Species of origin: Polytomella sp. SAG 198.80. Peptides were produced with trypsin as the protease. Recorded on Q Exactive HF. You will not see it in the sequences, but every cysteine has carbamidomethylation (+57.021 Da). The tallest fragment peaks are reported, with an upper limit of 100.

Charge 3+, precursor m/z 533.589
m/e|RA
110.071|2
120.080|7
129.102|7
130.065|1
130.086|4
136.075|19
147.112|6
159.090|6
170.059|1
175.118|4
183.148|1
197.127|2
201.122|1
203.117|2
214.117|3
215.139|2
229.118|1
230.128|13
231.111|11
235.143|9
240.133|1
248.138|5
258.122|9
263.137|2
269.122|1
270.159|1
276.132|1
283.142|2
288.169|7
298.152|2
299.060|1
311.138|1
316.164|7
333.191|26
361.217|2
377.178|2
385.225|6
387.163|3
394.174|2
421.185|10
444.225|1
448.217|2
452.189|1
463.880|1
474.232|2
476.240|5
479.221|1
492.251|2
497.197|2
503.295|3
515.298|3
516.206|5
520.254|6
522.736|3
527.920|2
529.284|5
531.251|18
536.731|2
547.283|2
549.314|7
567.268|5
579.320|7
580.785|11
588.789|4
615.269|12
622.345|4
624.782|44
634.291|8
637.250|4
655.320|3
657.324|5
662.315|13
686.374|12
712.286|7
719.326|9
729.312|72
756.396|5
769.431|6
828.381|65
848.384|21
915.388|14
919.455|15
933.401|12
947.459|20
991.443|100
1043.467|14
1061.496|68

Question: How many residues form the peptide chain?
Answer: Its length is 12 residues.

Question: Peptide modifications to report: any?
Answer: Negative.

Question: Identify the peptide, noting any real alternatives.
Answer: QFYVNVERDDWK
Conf.: confident

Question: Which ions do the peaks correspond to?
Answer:
147.112	y1
333.191	y2
448.217	y3
848.384	y6
947.459	y7
474.232	y7++
1061.496	y8
531.251	y8++
580.785	y9++
662.315	y10++
276.132	b2
129.102	y1-H2O
130.086	y1-NH3
316.164	y2-NH3
522.736	y8-NH3++
258.122	b2-H2O
421.185	b3-H2O
520.254	b4-H2O
634.291	b5-H2O
567.268	b9-H2O++
624.782	b10-H2O++
248.138	a2
377.178	internal YVN
387.163	internal RDD
516.206	internal ERDD
120.080	F immonium
136.075	Y immonium
159.090	W immonium

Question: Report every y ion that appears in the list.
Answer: y1, y2, y3, y6, y7, y8, y9 and y10.

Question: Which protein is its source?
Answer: RNA helicase (PPAR00522_LOCUS20516, A0A7S0VIB7, Polytomella parva), residues 264 to 275.